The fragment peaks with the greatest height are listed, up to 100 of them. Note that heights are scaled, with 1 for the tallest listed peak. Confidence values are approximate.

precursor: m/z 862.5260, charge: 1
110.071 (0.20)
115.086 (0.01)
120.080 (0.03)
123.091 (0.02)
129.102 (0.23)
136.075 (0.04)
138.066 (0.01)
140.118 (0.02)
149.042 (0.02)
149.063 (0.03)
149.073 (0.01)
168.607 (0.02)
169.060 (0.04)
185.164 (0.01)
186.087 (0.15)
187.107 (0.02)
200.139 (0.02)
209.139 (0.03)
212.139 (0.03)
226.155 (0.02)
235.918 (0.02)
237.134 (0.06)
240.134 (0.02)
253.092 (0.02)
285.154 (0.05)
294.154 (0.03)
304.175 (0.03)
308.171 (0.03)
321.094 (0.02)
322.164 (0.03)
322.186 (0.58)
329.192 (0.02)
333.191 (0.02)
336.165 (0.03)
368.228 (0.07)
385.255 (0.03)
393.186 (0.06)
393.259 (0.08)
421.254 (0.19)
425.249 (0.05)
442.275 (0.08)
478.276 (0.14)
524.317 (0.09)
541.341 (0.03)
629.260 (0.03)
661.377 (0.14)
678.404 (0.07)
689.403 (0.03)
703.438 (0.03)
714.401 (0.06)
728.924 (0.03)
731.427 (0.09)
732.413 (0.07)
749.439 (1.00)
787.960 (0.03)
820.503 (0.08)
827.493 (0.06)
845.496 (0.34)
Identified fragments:
385.255	y3 +PRL
442.275	y4 +G
541.341	y5 +V
678.404	y6 +H
749.439	y7 +A
322.186	b3 +LAH
421.254	b4 +V
478.276	b5 +G
731.427	b7 +PR
425.249	y4-NH3
524.317	y5-NH3
661.377	y6-NH3
732.413	y7-NH3
714.401	b7-NH3
393.259	a4
703.438	a7
845.496	precursor-NH3
209.139	HV-CO internal
237.134	HV internal
294.154	HVG internal
308.171	AHV internal
110.071	immonium H
Ranked matches:
#1 LAHVGPRL [0.99]
Calculated monoisotopic mass: 861.5185 Da
Precursor error: +0.3 ppm
Explained intensity: 71%
Backbone bonds with an ion: 6 of 7
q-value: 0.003
Protein: Structure-specific endonuclease subunit SLX1 (SLX1A, Q9BQ83)
Neutral mass: 861.519 Da
Residues whose order the peaks leave open: P6-R7

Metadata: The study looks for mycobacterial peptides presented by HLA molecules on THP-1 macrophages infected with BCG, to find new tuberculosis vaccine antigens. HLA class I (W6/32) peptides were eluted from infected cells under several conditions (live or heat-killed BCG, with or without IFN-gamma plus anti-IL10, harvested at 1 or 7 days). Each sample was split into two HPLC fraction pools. The sample: organism: Homo sapiens infected with Mycobacterium bovis BCG; strain: THP-1; material: macrophage-like cells (PMA-differentiated); treatment: infection with BCG-GFP; extract: HLA class I-bound peptides (W6/32 immunoprecipitation); fraction: pooled even HPLC fractions. There was no protease digestion in this experiment. The spectra were recorded on Orbitrap Fusion Lumos.